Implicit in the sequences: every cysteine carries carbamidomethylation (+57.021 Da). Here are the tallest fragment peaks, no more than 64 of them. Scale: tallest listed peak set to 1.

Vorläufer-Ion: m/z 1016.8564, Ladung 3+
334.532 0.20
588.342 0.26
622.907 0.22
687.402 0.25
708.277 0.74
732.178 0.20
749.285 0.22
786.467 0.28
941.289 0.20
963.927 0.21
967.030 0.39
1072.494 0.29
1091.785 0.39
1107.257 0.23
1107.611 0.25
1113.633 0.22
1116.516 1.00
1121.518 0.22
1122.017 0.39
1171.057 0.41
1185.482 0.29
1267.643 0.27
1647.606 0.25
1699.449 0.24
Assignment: GQMPPSSNAFVPSVVGLICASYVVNDVLK (confidence 60%); anything else (confidence 40%)
Identified fragments: 588.342 [y5], 687.402 [y6], 786.467 [y7], 967.030 [y18++], 1107.611 [y10], 1116.516 [b11], 1267.643 [y11]

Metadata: organism=Staphylococcus aureus. Conditions of this sample: strain: USA300 JE2; material: cells; medium: tryptic soy agar with 100 mM MgCl2; time: 24 h growth; extract: streptavidin enrichment of probe-labelled proteins. Enzymatic digestion was performed using trypsin. Tandem mass spectra were obtained on LTQ Orbitrap by means of CID fragmentation.